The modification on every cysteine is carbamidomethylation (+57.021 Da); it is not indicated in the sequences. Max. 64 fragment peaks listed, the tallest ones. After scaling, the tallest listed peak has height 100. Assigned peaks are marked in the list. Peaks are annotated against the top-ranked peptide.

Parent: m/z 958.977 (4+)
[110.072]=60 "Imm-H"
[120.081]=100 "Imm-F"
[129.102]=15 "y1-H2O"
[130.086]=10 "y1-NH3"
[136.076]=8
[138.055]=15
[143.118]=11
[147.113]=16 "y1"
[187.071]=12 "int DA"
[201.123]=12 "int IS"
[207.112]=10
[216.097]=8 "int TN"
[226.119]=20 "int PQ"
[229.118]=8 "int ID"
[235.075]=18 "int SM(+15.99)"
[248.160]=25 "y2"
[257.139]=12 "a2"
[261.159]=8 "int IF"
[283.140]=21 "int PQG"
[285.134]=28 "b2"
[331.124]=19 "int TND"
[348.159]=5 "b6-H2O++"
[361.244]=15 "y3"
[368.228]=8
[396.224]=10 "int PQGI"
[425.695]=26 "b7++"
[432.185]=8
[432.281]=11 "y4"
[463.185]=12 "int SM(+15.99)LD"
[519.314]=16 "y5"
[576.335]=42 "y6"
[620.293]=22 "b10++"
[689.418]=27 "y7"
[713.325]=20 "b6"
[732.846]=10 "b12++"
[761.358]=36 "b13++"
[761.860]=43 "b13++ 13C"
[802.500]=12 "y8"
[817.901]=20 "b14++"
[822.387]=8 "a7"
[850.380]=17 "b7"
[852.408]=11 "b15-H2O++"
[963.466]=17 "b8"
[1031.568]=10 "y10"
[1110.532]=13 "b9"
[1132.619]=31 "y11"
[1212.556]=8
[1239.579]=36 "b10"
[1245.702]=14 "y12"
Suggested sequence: HFEIDAHIFEPQGISM(+15.99)LDADASFITNDLLGSALTK
Probability: 99%
Calculated mass: 3831.8666 Da | Matched intensity: 93% | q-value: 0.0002 | Observed mass: 3831.879 Da | Order taken from the database: H1-F2, E3-A6, P11-Q12, S15-F23, N26-D27

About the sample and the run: Source organism: Rattus norvegicus. Recorded for this sample: method: nanoLC-MS/MS, data-dependent acquisition, label-free. The protease here was trypsin.